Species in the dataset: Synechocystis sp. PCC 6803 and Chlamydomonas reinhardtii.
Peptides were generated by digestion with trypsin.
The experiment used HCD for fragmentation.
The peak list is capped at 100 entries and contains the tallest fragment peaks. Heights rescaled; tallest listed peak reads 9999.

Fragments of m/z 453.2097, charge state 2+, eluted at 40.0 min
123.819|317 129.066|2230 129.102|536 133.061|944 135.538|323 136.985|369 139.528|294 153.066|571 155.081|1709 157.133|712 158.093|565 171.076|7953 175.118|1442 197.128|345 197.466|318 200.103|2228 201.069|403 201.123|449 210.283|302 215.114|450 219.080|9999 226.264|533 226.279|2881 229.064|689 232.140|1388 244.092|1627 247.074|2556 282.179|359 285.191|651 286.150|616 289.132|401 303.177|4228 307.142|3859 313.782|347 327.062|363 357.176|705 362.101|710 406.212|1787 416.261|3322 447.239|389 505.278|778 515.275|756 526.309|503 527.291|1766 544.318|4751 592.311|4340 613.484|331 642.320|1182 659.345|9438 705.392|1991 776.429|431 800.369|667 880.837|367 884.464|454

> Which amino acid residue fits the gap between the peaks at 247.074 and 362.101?
The gap is 115.027, which matches aspartate (D), residue mass 115.027.

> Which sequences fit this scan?
1. DMDQIAGR, 0.99

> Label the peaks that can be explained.
* 175.118 = y1
* 232.140 = y2
* 303.177 = y3
* 416.261 = y4
* 544.318 = y5
* 659.345 = y6
* 247.074 = b2
* 362.101 = b3
* 158.093 = y1-NH3
* 215.114 = y2-NH3
* 286.150 = y3-NH3
* 527.291 = y5-NH3
* 642.320 = y6-NH3
* 229.064 = b2-H2O
* 219.080 = a2
* 129.066 = internal-AG
* 244.092 = internal-DQ
* 357.176 = internal-DQI

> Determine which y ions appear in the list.
y1, y2, y3, y4, y5 and y6.

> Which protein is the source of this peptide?
Small ribosomal subunit protein eS19 (CHLRE_02g106600v5, A8I403, Chlamydomonas reinhardtii), residues 134 to 141.

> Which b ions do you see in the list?
b2 and b3.

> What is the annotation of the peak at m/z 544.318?
m/z 544.318 = y5; the last 5 residues (QIAGR), charge 1+.